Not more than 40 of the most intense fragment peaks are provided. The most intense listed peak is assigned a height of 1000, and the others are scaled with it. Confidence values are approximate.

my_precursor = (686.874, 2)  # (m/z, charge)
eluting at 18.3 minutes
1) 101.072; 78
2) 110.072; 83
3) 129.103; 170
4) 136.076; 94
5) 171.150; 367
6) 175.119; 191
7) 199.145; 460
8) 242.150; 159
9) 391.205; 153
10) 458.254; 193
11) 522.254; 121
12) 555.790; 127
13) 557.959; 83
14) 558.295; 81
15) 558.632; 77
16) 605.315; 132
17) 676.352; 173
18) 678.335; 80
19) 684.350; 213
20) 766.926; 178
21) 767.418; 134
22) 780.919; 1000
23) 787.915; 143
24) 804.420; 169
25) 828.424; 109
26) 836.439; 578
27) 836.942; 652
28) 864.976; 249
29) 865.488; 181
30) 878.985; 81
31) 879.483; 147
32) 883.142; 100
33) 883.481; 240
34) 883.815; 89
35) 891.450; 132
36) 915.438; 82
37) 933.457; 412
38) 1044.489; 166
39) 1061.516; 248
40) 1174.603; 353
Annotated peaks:
101.07  immonium Q
129.10  y1-H2O
171.15  a2
199.15  b2
522.25  y9-H2O++
605.32  y5
676.35  y6
804.42  y7
915.44  y8-H2O
933.46  y8
1044.49  y9-NH3
1061.52  y9
1174.60  y10
ID: VVLQEQASELEK
Posterior probability: 99%
Molecular formula: C59H101N15O22; Matched intensity: 35%; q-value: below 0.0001; Protein's organism: Acididesulfobacillus acetoxydans; Stretches of unproven order: S8-K12

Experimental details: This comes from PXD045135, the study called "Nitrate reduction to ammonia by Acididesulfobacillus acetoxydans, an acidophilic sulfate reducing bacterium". Species of origin: Acididesulfobacillus acetoxydans. Sample details: strain: DSM 29876; material: cells; medium: anoxic basal medium with glycerol and yeast extract; time: mid-exponential phase; treatment: sulfate as electron acceptor (20 mM sulfate). Enzyme used for proteolysis: trypsin. The measurements used Orbitrap Exploris 480 as the mass spectrometer and HCD for fragmentation.